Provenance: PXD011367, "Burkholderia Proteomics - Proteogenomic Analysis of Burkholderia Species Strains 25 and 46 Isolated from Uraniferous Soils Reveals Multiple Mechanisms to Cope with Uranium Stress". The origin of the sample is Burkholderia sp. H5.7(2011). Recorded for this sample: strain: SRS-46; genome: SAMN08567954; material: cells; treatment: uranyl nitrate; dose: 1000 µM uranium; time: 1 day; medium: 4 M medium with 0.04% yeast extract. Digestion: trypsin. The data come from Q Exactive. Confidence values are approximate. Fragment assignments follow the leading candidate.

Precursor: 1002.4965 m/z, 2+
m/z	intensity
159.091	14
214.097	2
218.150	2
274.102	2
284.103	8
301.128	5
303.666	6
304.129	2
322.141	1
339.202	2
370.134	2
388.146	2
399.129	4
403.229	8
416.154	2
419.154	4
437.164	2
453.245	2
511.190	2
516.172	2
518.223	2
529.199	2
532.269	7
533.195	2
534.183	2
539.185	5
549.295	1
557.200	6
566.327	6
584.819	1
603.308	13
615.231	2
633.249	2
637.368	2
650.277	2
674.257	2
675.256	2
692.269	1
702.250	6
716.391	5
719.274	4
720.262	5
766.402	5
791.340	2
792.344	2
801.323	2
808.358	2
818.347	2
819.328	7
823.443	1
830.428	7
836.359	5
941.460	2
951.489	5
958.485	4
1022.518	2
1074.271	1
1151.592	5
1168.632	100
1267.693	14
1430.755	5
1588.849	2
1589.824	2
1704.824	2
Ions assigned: y(2) +AK at 218.15; y(4) +GQ at 403.23; y(5) +E at 532.27; y(6) +A at 603.31; y(7) +I at 716.39; y(8) +N at 830.43; y(9) +Q at 958.49; y(11) +PL at 1168.63; y(11)++ at 584.82; y(12) +V at 1267.69; y(13) +Y at 1430.76; y(14)++ +T at 766.40; y(15) +G at 1588.85; b(2) +WN at 301.13; b(3) +D at 416.15; b(7) at 836.36; y(9)-NH3 at 941.46; y(11)-NH3 at 1151.59; b(2)-NH3 at 284.10; b(3)-NH3 at 399.13; b(5)-NH3 at 557.20; b(6)-H2O at 719.27; b(6)-NH3 at 720.26; b(7)-H2O at 818.35; b(7)-NH3 at 819.33; a(7) at 808.36; int(DGT) at 274.10; int(GTY-H2O) at 304.13; int(GTY) at 322.14; int(PLQ) at 339.20; int(NDGT) at 388.15; int(DGTY) at 437.16; int(PLQN) at 453.25; int(PLQNI) at 566.33; int(PLQNIA) at 637.37; immonium W at 159.09
Top hit: WNDGTYVPLQNIAEGQAK, 99%
Monoisotopic mass: 2002.9749 Da | Protein match: 2-oxoglutarate dehydrogenase E1 component (sucA, A0AA89CH58) | Residues: 647-664